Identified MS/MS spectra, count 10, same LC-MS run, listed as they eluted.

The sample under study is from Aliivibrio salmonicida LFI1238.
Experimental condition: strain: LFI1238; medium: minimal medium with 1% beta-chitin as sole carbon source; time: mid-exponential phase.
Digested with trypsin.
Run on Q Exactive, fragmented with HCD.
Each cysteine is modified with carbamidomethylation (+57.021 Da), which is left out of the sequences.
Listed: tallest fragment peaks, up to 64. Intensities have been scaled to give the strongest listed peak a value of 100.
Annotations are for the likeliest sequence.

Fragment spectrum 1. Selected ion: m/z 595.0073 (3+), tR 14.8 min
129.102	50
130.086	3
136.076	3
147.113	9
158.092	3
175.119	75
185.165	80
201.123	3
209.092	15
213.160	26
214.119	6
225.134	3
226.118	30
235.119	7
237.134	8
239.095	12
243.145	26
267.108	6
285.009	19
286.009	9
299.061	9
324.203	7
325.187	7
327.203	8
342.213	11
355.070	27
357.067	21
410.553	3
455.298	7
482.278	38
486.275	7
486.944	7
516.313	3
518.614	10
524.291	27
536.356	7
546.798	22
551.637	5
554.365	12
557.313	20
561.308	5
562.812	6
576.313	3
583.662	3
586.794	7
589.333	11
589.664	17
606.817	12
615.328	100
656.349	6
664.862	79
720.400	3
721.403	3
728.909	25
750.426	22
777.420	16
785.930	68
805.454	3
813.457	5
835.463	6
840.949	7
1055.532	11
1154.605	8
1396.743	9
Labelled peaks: y1 175.119 | y4 516.313 | y6 750.426 | y8++ 482.278 | y9++ 546.798 | y10++ 615.328 | y11++ 664.862 | y12++ 728.909 | y12+++ 486.275 | y13++ 785.930 | y13+++ 524.291 | y14++ 835.463 | b2 213.160 | b3 327.203 | b4 455.298 | b5 554.365 | y1-NH3 158.092 | y10-NH3++ 606.817 | y11-NH3++ 656.349 | y12-NH3++ 720.400 | y13-NH3++ 777.420 | b5-H2O 536.356 | b10-NH3++ 557.313 | a2 185.165 | precursor-NH3+++ 589.333 | internal VN 214.119 | internal PH 235.119 | internal VH 237.134 | internal NK 243.145 | internal HE 267.108 | internal VNK 342.213 | internal PHILD 576.313 | precursor-NH3+++ 13C 589.664
Plausible peptides:
1. LVNKVHEGRPHILDR: 0.99
Monoisotopic mass: 1782.0013 Da | Protein match: Carbamoyl phosphate synthase large chain (carB, B6END0) | Taxon: Aliivibrio salmonicida | Neutral mass: 1782.000 Da

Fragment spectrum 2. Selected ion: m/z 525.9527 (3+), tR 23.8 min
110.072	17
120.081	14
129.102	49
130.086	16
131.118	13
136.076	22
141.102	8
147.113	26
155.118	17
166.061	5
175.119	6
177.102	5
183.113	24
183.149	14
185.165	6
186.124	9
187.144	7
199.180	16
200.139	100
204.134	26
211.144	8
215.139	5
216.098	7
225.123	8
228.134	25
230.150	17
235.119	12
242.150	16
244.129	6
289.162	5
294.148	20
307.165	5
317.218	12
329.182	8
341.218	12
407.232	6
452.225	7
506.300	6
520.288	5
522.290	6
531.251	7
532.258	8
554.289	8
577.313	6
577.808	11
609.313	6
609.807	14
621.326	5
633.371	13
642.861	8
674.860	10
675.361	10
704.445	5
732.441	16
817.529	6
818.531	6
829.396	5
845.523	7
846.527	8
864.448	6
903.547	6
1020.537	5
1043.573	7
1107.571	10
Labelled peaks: y1 147.113 | y2 294.148 | y3 407.232 | y4 506.300 | y5 621.326 | y7 864.448 | y9 1020.537 | y10 1107.571 | y10++ 554.289 | y12++ 674.860 | b2 228.134 | b3 341.218 | y1-H2O 129.102 | y1-NH3 130.086 | y2-CH4SO 230.150 | y10-CH4SO 1043.573 | y10-CH4SO++ 522.290 | y11-H2O++ 609.313 | y11-NH3++ 609.807 | y12-CH4SO++ 642.861 | a2 200.139 | internal SGV 244.129 | internal LQS 329.182 | y12++ 13C 675.361
Plausible peptides:
1. NLLQSGVDKDVIM(ox)K: 0.99
Monoisotopic mass: 1574.8338 Da | Protein match: Transposase (VSAL_I0039, B6ENZ0) | Taxon: Aliivibrio salmonicida | Neutral mass: 1574.836 Da

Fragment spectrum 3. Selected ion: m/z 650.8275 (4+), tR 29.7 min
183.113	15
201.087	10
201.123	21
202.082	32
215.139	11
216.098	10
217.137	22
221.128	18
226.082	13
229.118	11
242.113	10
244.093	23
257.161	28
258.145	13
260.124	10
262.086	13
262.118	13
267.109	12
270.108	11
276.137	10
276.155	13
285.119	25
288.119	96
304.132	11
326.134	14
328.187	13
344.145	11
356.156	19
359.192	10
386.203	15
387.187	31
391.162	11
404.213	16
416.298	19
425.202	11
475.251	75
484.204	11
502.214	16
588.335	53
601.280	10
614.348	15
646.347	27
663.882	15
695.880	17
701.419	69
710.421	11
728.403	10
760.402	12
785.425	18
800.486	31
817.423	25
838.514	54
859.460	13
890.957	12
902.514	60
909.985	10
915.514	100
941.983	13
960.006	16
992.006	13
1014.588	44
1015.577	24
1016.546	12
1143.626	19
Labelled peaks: y3 416.298 | y7 902.514 | y10++ 646.347 | y11++ 695.880 | y12++ 760.402 | y13++ 817.423 | y14++ 890.957 | y16++ 992.006 | b2 202.082 | y7-CH4SO 838.514 | y10-CH4SO++ 614.348 | y11-CH4SO++ 663.882 | y12-CH4SO++ 728.403 | y13-CH4SO++ 785.425 | y16-CH4SO++ 960.006 | b3-H2O 285.119 | b4-H2O 356.156
Plausible peptides:
1. NSTAMLTTFNEVNM(ox)KPIM(ox)ELRK: 0.90
Monoisotopic mass: 2599.2808 Da | Protein match: Dihydrolipoyllysine-residue succinyltransferase component of 2-oxoglutarate dehydrogenase complex (sucB, B6EHV5) | Taxon: Aliivibrio salmonicida | Neutral mass: 2599.281 Da

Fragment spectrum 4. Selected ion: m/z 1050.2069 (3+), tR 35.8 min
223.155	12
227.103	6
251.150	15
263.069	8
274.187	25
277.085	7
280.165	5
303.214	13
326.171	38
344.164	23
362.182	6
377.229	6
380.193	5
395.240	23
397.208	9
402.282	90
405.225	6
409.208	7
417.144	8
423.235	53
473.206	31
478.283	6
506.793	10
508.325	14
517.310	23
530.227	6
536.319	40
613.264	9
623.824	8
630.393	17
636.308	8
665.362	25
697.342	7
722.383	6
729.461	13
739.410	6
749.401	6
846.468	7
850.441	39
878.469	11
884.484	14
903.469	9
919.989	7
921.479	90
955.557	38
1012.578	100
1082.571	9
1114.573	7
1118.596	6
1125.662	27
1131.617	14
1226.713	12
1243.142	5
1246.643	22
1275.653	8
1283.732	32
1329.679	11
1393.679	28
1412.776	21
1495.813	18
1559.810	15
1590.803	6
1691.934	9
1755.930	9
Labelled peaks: y2 303.214 | y3 402.282 | y4 517.310 | y5 630.393 | y6 729.461 | y8 955.557 | y8++ 478.283 | y9 1012.578 | y9++ 506.793 | y10 1125.662 | y11 1226.713 | y12 1283.732 | y13 1412.776 | y14 1559.810 | y16 1755.930 | y16++ 878.469 | y20++ 1114.573 | b4 423.235 | b5 536.319 | b6 665.362 | b7 722.383 | b8 850.441 | b9 921.479 | b11 1131.617 | b12 1246.643 | b12++ 623.824 | b13 1393.679 | b13++ 697.342 | y14-CH4SO 1495.813 | y16-CH4SO 1691.934 | y16-CH4SO++ 846.468 | y20-CH4SO++ 1082.571 | b4-H2O 405.225 | b9-H2O 903.469 | b13-CH4SO 1329.679 | a4 395.240 | a5 508.325 | internal LH-CO 223.155 | internal PE 227.103 | internal LH 251.150 | internal DM(ox) 263.069 | internal M(ox)E 277.085 | internal PID 326.171 | internal M(ox)PV 344.164 | internal HIE-H2O 362.182 | internal HIE 380.193 | internal APID 397.208 | internal PIDM(ox) 473.206 | internal PVM(ox)EG 530.227
Plausible peptides:
1. ATLHIEGQAPIDM(ox)PVM(ox)EGTIGPEVIDVRK: 0.99
Monoisotopic mass: 3147.5944 Da | Protein match: Citrate synthase (gltA, B6EHU9) | Taxon: Aliivibrio salmonicida | Neutral mass: 3147.599 Da

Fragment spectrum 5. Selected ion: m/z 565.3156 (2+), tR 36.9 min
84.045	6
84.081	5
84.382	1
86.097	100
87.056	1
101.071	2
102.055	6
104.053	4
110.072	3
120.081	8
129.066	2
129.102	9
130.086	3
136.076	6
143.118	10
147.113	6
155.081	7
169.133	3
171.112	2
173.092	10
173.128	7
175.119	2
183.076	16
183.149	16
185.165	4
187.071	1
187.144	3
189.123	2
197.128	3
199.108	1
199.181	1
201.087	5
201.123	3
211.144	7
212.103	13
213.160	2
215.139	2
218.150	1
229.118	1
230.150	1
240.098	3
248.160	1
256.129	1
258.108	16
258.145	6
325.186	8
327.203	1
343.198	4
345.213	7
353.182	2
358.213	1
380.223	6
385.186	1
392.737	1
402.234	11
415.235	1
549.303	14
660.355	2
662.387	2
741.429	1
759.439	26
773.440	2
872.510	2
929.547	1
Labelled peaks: y1 147.113 | y2 248.160 | y3 345.213 | y4 402.234 | y5 549.303 | y6 662.387 | y7 759.439 | y7++ 380.223 | y9 929.547 | b2 201.087 | b3 258.108 | y1-H2O 129.102 | y1-NH3 130.086 | y2-H2O 230.150 | y3-H2O 327.203 | y7-H2O 741.429 | b2-H2O 183.076 | b3-H2O 240.098 | b4-H2O 353.182 | a1 102.055 | a2 173.092 | internal AG-CO 101.071 | internal AG 129.066 | internal GL-CO 143.118 | internal GP 155.081 | internal GL 171.112 | internal LP-CO 183.149 | internal PT 199.108 | internal LP 211.144 | internal GPT 256.129 | internal PIF 358.213 | internal PIFG 415.235 | immonium E-H2O 84.045 | immonium K-NH3 84.081 | immonium L/I 86.097 | immonium F 120.081
Plausible peptides:
1. EAGLPIFGPTK: 0.99
Monoisotopic mass: 1128.6179 Da | Protein match: Phosphoribosylamine--glycine ligase (purD, B6ENA9) | Taxon: Aliivibrio salmonicida | Neutral mass: 1128.617 Da
Likely also present: SGIVIVDDLAK [z=2] - y2 218.150 | b3 258.145 | y6 660.355 | y7 773.440 | y8 872.510

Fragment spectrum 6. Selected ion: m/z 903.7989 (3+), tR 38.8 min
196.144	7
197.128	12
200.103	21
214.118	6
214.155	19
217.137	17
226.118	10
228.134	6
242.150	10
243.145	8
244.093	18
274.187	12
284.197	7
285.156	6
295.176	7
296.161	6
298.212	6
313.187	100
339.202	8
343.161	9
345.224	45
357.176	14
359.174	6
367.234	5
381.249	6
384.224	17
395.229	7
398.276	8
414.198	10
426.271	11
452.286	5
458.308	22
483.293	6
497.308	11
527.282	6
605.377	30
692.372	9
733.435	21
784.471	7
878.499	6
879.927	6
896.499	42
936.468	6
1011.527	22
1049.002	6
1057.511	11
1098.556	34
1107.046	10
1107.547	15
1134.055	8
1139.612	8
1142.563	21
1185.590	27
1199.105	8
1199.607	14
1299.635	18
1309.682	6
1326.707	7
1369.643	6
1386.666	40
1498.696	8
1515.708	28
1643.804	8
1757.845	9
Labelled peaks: y2 274.187 | y3 345.224 | y4 458.308 | y5 605.377 | y6 733.435 | y7 896.499 | y8 1011.527 | y9 1098.556 | y10 1185.590 | y11 1299.635 | y12 1386.666 | y13 1515.708 | y14 1643.804 | y15 1757.845 | y18++ 1057.511 | y19++ 1107.046 | y20++ 1142.563 | y21++ 1199.105 | b3 313.187 | b4 426.271 | b5 497.308 | y12-NH3 1369.643 | y18-NH3++ 1049.002 | y20-NH3++ 1134.055 | b3-H2O 295.176 | b3-NH3 296.161 | a4 398.276 | internal AQ 200.103 | internal VN 214.118 | internal QI-CO 214.155 | internal LN 228.134 | internal QI 242.150 | internal NK 243.145 | internal NE 244.093 | internal IAV 284.197 | internal AVN 285.156 | internal VNE 343.161 | internal NEL 357.176 | internal AQIA 384.224 | internal AVNE 414.198 | y19++ 13C 1107.547 | y21++ 13C 1199.607
Plausible peptides:
1. LAQIAVNELNKESNSSDYQFIAVR: 0.99
Monoisotopic mass: 2708.3770 Da | Protein match: NH(3)-dependent NAD(+) synthetase (nadE, B6ERM8) | Taxon: Aliivibrio salmonicida | Neutral mass: 2708.375 Da

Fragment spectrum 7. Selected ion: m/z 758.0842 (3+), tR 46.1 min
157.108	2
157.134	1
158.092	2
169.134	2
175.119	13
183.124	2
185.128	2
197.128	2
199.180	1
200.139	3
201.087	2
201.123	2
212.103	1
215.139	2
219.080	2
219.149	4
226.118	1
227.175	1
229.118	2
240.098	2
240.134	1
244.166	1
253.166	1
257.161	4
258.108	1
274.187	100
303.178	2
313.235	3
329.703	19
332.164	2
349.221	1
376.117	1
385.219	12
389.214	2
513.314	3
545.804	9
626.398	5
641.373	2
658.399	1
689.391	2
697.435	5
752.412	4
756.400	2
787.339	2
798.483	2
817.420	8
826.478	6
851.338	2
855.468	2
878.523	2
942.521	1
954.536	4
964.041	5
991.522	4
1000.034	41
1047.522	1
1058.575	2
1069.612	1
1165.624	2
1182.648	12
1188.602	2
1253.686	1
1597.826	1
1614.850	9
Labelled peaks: y1 175.119 | y2 274.187 | y3 389.214 | y5 658.399 | y5++ 329.703 | y9++ 545.804 | y19++ 1058.575 | b5 513.314 | b5++ 257.161 | b6 626.398 | b7 697.435 | b7++ 349.221 | b8 826.478 | b9 954.536 | b11 1182.648 | b12 1253.686 | b15 1614.850 | b17++ 942.521 | b18++ 1000.034 | y1-H2O 157.108 | y1-NH3 158.092 | y5-NH3 641.373 | y6-NH3 756.400 | y7-NH3 855.468 | y10-NH3 1188.602 | b11-NH3 1165.624 | b15-NH3 1597.826 | b18-NH3++ 991.522 | a8 798.483 | precursor-NH3+++ 752.412 | internal LA-CO 157.134 | internal LA 185.128 | internal TI-H2O 197.128 | internal IL-CO 199.180 | internal AE 201.087 | internal LD-CO 201.123 | internal TI 215.139 | internal IL 227.175 | internal LD 229.118 | internal EQ-H2O 240.098 | internal EQ 258.108 | internal DLR 385.219
Plausible peptides:
1. RAATILAEQLDAFVDLRDVR: 0.99
Monoisotopic mass: 2271.2335 Da | Protein match: DNA-directed RNA polymerase subunit alpha (rpoA, B6EPU9) | Taxon: Aliivibrio salmonicida | Neutral mass: 2271.231 Da

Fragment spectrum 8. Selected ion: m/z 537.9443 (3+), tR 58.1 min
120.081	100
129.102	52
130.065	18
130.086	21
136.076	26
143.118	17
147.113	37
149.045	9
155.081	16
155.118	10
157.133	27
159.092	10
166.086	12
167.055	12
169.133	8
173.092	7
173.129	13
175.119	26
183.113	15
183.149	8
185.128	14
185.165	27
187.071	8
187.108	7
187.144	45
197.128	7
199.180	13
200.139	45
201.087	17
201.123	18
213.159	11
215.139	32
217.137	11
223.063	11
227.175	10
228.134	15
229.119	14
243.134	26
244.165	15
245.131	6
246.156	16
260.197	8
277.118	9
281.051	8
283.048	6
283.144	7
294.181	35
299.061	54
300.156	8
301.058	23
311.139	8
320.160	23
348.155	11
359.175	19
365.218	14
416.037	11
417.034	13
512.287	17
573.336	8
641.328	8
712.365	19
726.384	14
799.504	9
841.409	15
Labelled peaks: y1 147.113 | y2 294.181 | y3 365.218 | y3++ 183.113 | y4 512.287 | y5 641.328 | y6 712.365 | y7 841.409 | b2 228.134 | b3 359.175 | y1-H2O 129.102 | y1-NH3 130.086 | a2 200.139 | internal AEV 300.156 | internal AEF 348.155 | immonium F 120.081
Plausible peptides:
1. NLMLAEVEAEFAFK: 0.90
Monoisotopic mass: 1610.8014 Da | Protein match: O-antigen length determinant protein (wzz, B6EPI3) | Taxon: Aliivibrio salmonicida | Neutral mass: 1610.811 Da

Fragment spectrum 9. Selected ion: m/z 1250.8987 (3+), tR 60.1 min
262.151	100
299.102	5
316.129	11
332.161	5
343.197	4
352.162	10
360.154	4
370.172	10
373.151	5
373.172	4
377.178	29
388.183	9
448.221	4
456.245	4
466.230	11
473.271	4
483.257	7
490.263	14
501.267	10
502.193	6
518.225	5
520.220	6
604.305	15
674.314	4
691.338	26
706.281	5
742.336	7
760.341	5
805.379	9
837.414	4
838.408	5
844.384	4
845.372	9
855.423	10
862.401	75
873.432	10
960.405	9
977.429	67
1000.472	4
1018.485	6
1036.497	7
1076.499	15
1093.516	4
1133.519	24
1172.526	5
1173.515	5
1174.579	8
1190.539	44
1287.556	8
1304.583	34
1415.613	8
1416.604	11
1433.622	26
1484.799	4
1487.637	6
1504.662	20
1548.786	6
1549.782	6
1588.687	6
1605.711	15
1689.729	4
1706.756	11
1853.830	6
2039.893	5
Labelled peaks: y2 262.151 | y3 377.178 | y4 490.263 | y5 604.305 | y6 691.338 | y7 805.379 | y8 862.401 | y9 977.429 | y10 1076.499 | y11 1133.519 | y12 1190.539 | y13 1304.583 | y14 1433.622 | y15 1504.662 | y16 1605.711 | y17 1706.756 | y18 1853.830 | y20 2039.893 | b4 388.183 | b5 501.267 | b8 760.341 | b9 873.432 | b10 1036.497 | b11 1093.516 | y3-NH3 360.154 | y6-NH3 674.314 | y8-H2O 844.384 | y8-NH3 845.372 | y9-NH3 960.405 | y12-H2O 1172.526 | y12-NH3 1173.515 | y13-NH3 1287.556 | y14-H2O 1415.613 | y14-NH3 1416.604 | y15-NH3 1487.637 | y16-NH3 1588.687 | y17-NH3 1689.729 | b4-H2O 370.172 | b5-H2O 483.257 | b8-H2O 742.336 | b9-H2O 855.423 | b10-H2O 1018.485 | b12-H2O 1174.579 | a5 473.271 | internal WE 316.129 | internal TQI 343.197 | internal WEG 373.151 | internal ISDG 373.172 | internal WEGE 502.193 | internal GFWE 520.220
Plausible peptides:
1. GTTQISDGLYGVGFWEGEFTTAENGGVDGNSNLDSR: 0.99
Monoisotopic mass: 3749.6718 Da | Protein match: Major outer membrane protein OmpU (ompU, B6END2) | Taxon: Aliivibrio salmonicida | Neutral mass: 3749.674 Da

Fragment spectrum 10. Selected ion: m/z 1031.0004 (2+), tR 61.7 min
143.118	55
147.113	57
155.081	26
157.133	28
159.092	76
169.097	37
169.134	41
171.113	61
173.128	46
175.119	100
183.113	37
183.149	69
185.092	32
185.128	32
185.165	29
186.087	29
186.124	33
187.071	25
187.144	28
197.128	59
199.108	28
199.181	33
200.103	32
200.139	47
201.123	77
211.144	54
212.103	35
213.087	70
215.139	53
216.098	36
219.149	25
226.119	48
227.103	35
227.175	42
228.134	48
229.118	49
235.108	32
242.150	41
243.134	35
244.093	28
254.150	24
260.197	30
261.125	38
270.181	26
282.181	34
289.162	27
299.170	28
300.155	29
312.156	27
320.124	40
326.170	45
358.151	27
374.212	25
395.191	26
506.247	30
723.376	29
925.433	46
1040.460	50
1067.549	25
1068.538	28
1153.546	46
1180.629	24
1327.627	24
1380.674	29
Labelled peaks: y1 175.119 | y3 374.212 | y6 723.376 | y8 925.433 | y9 1040.460 | y10 1153.546 | y12 1380.674 | b3 320.124
Plausible peptides:
1. GDFITFNLLDSDFTTAQR: 0.90
Monoisotopic mass: 2059.9851 Da | Protein match: Flagellar P-ring protein (flgI, B6EJG1) | Taxon: Aliivibrio salmonicida | Neutral mass: 2059.986 Da